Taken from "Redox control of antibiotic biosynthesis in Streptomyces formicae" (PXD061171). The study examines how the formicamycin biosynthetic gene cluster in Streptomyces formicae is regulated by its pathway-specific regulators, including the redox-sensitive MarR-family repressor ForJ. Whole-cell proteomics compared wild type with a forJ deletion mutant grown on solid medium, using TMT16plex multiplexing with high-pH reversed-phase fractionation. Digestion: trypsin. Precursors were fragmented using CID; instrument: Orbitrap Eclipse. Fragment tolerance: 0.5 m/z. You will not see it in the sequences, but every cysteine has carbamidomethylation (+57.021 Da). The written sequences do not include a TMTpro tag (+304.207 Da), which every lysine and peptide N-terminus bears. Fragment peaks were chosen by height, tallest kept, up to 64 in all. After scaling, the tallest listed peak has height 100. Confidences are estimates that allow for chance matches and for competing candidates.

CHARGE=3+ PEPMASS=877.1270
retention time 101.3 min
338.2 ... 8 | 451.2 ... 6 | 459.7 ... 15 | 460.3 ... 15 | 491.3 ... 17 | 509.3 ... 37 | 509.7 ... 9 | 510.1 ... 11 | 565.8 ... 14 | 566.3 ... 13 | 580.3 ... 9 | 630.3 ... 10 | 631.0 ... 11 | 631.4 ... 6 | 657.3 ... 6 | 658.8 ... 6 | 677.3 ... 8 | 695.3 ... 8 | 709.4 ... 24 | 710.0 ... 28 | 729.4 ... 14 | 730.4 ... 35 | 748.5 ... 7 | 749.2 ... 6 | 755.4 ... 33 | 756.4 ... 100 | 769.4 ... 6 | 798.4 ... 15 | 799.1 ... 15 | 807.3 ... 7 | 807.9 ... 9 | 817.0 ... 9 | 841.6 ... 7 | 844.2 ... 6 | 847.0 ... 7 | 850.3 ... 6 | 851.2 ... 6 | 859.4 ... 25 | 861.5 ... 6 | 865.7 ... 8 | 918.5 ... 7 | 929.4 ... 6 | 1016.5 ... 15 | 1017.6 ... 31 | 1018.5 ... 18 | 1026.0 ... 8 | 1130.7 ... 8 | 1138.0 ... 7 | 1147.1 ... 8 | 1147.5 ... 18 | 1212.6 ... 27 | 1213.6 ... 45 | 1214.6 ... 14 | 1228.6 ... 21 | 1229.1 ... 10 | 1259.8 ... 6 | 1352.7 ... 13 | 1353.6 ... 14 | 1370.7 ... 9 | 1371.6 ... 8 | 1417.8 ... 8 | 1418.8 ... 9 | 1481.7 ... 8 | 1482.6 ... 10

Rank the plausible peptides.
SVPCLGVLEGTPVSYWEIYR
Confidence in the match: 0.99

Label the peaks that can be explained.
y(2) 338.2
y(3) 451.2
b(2) 491.3
y(4) 580.3
y(10) 2+ 657.3
b(10) 2+ 658.8
b(11) 2+ 709.4
b(4)-H2O 730.4
b(13) 2+ 807.9
b(14) 2+ 851.2
b(5) 861.5
b(6) 918.5
y(6) 929.4
y(7) 1016.5
b(7) 1017.6
b(7) isotope 1018.5
b(8) 1130.7
b(18) 2+ 1147.1
y(9) 1212.6
b(19) 2+ 1228.6
b(9) 1259.8
y(11)-H2O 1352.7
y(11) 1370.7
y(11) isotope 1371.6
b(11) 1417.8
y(12)-H2O 1481.7

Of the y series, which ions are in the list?
y2, y3, y4, y6, y7, y9, y10 and y11.

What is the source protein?
Lysine N-acyltransferase MbtK (KY5_5928, A0A291QHF2), residues 127 to 146.

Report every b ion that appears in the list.
b2, b5, b6, b7, b8, b9, b10, b11, b13, b14, b18 and b19.